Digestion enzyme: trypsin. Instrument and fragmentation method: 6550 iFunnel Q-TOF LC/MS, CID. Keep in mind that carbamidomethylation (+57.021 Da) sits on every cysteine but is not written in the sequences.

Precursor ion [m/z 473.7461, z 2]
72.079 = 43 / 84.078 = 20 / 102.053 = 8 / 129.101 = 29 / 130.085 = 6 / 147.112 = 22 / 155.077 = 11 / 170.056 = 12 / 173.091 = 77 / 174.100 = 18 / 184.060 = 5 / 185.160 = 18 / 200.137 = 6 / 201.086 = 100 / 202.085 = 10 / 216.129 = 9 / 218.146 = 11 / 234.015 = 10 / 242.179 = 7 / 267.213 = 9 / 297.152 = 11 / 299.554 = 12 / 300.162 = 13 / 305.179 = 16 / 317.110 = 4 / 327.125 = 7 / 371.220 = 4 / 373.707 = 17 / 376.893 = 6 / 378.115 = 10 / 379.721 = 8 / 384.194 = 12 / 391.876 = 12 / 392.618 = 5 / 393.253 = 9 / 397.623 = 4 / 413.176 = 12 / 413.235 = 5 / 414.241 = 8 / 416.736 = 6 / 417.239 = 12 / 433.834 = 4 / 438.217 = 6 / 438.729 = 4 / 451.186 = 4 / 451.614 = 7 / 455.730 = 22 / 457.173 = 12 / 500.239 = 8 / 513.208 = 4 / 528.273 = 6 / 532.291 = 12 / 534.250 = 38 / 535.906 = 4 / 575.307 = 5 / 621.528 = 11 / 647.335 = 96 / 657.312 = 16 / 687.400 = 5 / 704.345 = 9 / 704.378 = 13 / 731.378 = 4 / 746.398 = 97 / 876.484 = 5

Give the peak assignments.
147.112 = y1; 218.146 = y2; 305.179 = y3; 534.250 = y5; 647.335 = y6; 746.398 = y7; 373.707 = y7++; 438.217 = y8++; 201.086 = b2; 413.235 = b4; 528.273 = b5; 129.101 = y1-H2O; 130.085 = y1-NH3; 200.137 = y2-H2O; 173.091 = a2; 317.110 = DNS internal; 72.079 = imm(V); 102.053 = imm(E)

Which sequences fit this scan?
#1 AEVIDNSAK | very high

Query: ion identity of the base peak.
m/z 201.086 is b2: the first 2 residues (AE), charge 1+.

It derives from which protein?
Cysteine proteinase inhibitor (L484_024003, W9RNY7, Morus notabilis), residues 193 to 201.